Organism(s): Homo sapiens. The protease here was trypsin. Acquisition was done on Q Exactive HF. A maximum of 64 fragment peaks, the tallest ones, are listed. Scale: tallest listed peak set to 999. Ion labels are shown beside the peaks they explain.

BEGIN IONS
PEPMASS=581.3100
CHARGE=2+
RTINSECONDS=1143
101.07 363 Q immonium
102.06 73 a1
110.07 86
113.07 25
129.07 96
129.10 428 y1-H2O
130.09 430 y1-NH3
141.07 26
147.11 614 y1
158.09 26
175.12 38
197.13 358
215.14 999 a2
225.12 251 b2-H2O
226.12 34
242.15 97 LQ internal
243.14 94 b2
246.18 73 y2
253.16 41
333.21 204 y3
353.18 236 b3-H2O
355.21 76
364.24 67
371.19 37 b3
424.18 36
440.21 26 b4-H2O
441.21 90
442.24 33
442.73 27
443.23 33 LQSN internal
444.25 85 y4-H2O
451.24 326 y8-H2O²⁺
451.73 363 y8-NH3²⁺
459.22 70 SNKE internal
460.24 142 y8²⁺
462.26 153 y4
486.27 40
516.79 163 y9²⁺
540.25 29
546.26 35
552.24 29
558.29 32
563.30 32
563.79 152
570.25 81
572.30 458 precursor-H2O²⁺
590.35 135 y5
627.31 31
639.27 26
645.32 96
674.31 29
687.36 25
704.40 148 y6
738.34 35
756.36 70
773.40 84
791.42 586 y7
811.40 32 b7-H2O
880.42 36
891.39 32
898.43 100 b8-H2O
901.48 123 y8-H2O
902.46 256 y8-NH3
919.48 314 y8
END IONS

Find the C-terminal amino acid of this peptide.
Lysine, i.e. K.

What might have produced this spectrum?
ELQSNKESVK (99%)

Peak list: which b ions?
b2 and b3.

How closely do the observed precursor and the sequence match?
Calculation gives m/z 581.3091, hence an error of +1.5 ppm.

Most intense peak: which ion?
The ion a2 accounts for m/z 215.14: the first 2 residues (EL), charge 1+, minus CO.